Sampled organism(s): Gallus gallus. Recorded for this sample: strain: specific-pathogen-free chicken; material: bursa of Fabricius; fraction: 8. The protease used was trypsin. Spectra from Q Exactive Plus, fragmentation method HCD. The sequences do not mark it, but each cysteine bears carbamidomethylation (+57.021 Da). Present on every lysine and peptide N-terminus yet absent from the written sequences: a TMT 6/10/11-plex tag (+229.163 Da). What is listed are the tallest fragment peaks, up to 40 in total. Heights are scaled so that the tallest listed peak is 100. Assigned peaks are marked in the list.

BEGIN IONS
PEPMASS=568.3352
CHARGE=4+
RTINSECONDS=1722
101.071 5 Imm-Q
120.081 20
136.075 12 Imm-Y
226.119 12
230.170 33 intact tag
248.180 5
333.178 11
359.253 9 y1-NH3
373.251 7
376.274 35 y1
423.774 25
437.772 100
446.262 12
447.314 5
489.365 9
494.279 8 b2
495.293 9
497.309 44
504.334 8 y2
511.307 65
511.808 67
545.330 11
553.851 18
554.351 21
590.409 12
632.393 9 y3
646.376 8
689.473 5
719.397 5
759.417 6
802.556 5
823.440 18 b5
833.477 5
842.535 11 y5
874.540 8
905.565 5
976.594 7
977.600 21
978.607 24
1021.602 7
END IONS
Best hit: TYITDPVLAPQPLQQK
Reliability: probable
Cleavages seen: 6 of 15
Residues the ladder does not order: T1-Y2, I3-D5, P6-Q11, P12-L13